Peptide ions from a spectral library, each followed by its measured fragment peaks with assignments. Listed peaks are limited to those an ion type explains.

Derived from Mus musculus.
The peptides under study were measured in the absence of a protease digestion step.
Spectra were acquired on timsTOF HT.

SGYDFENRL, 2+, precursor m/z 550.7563
235.108	4	internal DF-CO
251.103	1	internal YD-CO
263.102	1	internal DF
279.097	2	internal YD
280.131	2	a3
308.125	5	b3
336.119	4	internal GYD
385.220	2	y3-NH3
402.246	16	y3
405.144	1	b4-H2O
423.153	13	b4
478.729	9	y7²⁺
485.211	2	b8²⁺
498.236	2	y8-H2O²⁺
507.238	4	y8²⁺
513.281	2	y4-H2O
531.291	41	y4
541.748	9	precursor-H2O²⁺
542.229	4	a5
555.207	1	internal YDFE
570.221	2	b5
660.344	1	y5-H2O
678.359	71	y5
699.261	1	b6
775.375	9	y6-H2O
776.362	3	y6-NH3
793.386	100	y6
956.449	14	y7
1013.463	7	y8
Confidence in the match: 99%